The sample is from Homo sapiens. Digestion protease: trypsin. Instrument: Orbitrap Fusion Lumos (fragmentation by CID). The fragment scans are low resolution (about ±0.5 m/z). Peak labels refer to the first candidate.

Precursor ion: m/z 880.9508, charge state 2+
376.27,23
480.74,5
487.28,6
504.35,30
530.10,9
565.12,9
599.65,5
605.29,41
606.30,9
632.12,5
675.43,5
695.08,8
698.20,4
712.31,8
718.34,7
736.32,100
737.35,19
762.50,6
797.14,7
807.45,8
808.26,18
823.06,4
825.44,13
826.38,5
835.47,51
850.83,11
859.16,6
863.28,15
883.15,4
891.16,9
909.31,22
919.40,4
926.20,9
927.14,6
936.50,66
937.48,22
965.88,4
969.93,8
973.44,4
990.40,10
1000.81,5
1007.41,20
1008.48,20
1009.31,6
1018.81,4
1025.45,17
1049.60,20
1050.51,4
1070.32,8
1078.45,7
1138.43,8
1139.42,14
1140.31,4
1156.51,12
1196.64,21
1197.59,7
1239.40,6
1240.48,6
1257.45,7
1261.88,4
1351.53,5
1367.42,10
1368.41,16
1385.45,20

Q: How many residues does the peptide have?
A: Length: 13 residues.

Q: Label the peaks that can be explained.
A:
376.27 → y1
487.28 → y2-NH3
504.35 → y2
565.12 → b5
605.29 → y3
606.30 → y3 isotope
712.31 → b6
718.34 → y4-H2O
736.32 → y4
737.35 → y4 isotope
807.45 → b7-H2O
808.26 → b7-NH3
825.44 → b7
826.38 → b7 isotope
835.47 → y5
909.31 → b8-NH3
919.40 → y6-NH3
936.50 → y6
937.48 → y6 isotope
1007.41 → b9-H2O
1008.48 → b9-NH3
1009.31 → b9-NH3 isotope
1025.45 → b9
1049.60 → y7
1050.51 → y7 isotope
1138.43 → b10-H2O
1139.42 → b10-NH3
1140.31 → b10-NH3 isotope
1156.51 → b10
1196.64 → y8
1197.59 → y8 isotope
1240.48 → b11-NH3
1257.45 → b11
1385.45 → b12

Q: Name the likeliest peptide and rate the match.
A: MNFGDFLTVMTQK[TMT6plex]
Reliability: 0.99

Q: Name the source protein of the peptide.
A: Centrin-2 (CETN2, P41208), residues 84 to 96.

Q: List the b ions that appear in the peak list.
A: b5, b6, b7, b9, b10, b11 and b12.

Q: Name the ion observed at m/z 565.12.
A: The peak at m/z 565.12 belongs to b5, i.e. the first 5 residues (MNFGD), charge 1+.